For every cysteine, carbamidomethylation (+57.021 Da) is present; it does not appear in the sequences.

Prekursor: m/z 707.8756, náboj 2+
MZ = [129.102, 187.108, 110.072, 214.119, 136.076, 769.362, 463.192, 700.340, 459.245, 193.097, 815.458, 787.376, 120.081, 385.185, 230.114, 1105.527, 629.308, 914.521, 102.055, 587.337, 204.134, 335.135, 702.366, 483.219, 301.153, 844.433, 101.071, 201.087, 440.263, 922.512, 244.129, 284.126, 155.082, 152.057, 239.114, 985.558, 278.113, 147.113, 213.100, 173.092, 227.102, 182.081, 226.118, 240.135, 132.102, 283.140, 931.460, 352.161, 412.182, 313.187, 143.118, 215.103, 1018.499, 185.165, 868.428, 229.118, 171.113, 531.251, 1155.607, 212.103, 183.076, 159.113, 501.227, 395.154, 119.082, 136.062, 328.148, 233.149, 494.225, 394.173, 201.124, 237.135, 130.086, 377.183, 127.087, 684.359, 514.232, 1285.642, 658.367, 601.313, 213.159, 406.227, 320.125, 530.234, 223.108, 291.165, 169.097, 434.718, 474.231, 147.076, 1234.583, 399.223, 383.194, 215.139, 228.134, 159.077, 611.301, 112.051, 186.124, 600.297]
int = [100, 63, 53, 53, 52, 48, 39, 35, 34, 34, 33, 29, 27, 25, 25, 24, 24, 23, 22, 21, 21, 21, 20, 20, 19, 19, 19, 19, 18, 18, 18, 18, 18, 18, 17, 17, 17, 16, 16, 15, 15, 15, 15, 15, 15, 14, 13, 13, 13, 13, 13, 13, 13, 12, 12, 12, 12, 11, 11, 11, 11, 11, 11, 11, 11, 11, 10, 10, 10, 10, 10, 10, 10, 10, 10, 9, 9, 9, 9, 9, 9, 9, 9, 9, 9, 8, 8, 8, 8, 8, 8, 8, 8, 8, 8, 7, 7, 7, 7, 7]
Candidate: EATQAVLDKPETL (99%)
PTMs: none
Precursor error: +1.1 ppm
Matched intensity: 20%
Cleavages seen: 9 of 12
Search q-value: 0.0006
Neutral mass: 1413.737 Da
Termini: one end was not made by the enzyme
Assignments: immonium Q 101.071; a1 102.055; y1 132.102; a2 173.092; b2-H2O 183.076; b2 201.087; y2-H2O 215.139; y2 233.149; b3-H2O 284.126; y7-H2O 2+ 399.223; b4-H2O 412.182; y4 459.245; b5-H2O 483.219; b5 501.227; y5 587.337; b6 600.297; y6-H2O 684.359; y6 702.366; y7 815.458; y8 914.521; y9 985.558

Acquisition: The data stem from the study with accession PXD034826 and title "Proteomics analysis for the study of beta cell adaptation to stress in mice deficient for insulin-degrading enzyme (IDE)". The biological source of the sample is Mus musculus. Enzymatic digestion was performed using trypsin. Measurements were performed with timsTOF as the instrument. Note that fragments of known charge are reported as if singly charged.